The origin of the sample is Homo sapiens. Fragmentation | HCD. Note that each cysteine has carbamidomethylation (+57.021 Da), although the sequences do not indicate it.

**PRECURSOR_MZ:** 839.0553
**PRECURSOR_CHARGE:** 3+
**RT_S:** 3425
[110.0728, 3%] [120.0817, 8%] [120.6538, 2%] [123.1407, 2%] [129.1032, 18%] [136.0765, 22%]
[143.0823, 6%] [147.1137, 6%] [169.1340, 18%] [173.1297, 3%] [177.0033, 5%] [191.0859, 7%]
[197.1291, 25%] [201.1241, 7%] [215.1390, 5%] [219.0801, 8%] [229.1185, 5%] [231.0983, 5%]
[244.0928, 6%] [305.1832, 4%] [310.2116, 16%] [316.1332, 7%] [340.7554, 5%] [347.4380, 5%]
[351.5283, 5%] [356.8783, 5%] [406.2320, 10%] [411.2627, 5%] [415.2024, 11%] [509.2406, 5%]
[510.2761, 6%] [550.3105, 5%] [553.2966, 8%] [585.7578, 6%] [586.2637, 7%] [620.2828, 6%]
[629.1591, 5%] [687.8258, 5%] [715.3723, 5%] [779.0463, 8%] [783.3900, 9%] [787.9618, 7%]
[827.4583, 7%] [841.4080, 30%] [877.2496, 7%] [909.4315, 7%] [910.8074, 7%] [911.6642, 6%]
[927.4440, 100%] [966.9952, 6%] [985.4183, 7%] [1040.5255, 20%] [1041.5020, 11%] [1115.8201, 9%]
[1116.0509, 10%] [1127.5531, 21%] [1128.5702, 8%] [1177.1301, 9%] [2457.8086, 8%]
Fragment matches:
120.08 → imm F
129.10 → y1-H2O
147.11 → y1
169.13 → PV-CO internal
173.13 → SL-CO internal
191.09 → a2
197.13 → PV internal
201.12 → SL internal
215.14 → IT internal
219.08 → b2
231.10 → TE internal
244.09 → EN internal
305.18 → y3
310.21 → PVI internal
316.13 → b3
406.23 → y4
411.26 → PVIT internal
415.20 → b4
510.28 → b5-H2O
553.30 → y5
783.39 → y7
909.43 → y9-H2O
927.44 → y9
1040.53 → y10
1127.55 → y11
Assignment: SMPVITEEEENESLSGTEFTASK, 99%
Mods: none | Molecular formula: C105H167N25O44S | Error: +4.8 ppm | Matched intensity: 58% | Protein: snRNA-activating protein complex subunit 1 (SNAPC1, Q16533) | Position in protein: 341-363 | Measured neutral mass: 2514.144 Da | Order taken from the database: S1-M2, I5-E12, S15-G16, T17-E18, A21-S22